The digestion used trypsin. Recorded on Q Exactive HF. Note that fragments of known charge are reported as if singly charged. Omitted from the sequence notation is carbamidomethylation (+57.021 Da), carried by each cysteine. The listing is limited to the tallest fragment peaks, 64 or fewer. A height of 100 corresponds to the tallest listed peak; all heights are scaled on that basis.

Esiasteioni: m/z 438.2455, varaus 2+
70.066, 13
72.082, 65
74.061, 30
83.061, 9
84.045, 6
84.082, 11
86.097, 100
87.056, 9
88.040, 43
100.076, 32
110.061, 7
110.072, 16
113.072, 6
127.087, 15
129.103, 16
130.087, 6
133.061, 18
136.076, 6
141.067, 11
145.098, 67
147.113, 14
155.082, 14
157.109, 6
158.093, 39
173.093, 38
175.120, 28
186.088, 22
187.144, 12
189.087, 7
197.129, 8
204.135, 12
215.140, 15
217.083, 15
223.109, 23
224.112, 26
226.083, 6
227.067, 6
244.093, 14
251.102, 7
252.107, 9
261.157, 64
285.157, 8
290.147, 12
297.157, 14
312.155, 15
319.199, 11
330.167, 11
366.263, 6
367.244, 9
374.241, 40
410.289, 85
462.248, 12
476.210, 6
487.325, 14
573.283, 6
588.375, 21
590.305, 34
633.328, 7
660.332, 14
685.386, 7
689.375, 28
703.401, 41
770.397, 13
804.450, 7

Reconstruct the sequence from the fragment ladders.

Given a precursor m/z of 438.2455 and a charge of 2+, the neutral mass equals 874.476 Da.

The y series goes from the C-terminus, and its starting value is water plus a proton (19.018):
y1 147.113: +128.095 = K
y2 204.135: +57.022 = G
y3 261.157: +57.022 = G
y4 374.241: +113.084 = L/I
y5 487.325: +113.084 = L/I
y6 588.375: +101.050 = T
y7 703.401: +115.026 = D
y8 804.450: +101.049 = T
Final y -> MH+: 71.03 = A

Record: peptide ATDTLIGGK, matched; mass 874.476 Da, calculated. Caveat: nothing in these steps tells L from I.

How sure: confident
Labelled peaks: imm. T (74.06); imm. K-NH3 (84.08); imm. L/I (86.10); imm. D (88.04); y(1)-H2O+ (129.10); y(1)-NH3+ (130.09); a(2)+ (145.10); y(1)+ (147.11); b(2)-H2O+ (155.08); b(2)+ (173.09); y(2)+ (204.14); y(3)+ (261.16); internal DTL-H2O (312.16); internal DTL (330.17); y(4)+ (374.24); y(5)+ (487.33); y(6)+ (588.38); y(7)-H2O+ (685.39); y(7)+ (703.40); y(8)+ (804.45)